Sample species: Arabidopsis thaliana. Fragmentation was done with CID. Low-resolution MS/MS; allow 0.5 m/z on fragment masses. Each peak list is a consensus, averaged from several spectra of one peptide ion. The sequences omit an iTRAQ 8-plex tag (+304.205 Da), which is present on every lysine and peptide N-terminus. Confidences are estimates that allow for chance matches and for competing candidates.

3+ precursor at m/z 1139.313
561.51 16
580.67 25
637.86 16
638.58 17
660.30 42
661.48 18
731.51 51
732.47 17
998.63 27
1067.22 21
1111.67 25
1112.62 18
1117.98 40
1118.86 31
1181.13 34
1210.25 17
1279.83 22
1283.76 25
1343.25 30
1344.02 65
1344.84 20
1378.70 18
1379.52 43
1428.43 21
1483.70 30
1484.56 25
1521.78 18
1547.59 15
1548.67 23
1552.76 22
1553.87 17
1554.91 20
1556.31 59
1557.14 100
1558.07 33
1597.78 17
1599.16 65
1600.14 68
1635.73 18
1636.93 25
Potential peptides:
1. ANAVAPAVIATPLAEAVYDDEFKK	90%
Explained intensity: 40% | Cleavages seen: 11 of 23 | Source protein: Tropinone reductase homolog At1g07440 (At1g07440, P0DKI3) | Position in protein: 189-212
Fragment assignments:
  561.51 b3
  580.67 y4²⁺
  637.86 y5²⁺
  660.30 b4
  661.48 b4 iso1
  731.51 b5
  732.47 b5 iso1
  998.63 b8
  1067.22 y13²⁺
  1111.67 b9
  1112.62 b9 iso1
  1117.98 y14²⁺
  1283.76 b11
  1343.25 y19²⁺
  1378.70 y20²⁺
  1428.43 y21²⁺
  1483.70 b23²⁺
  1552.76 y7
  1553.87 y7 iso1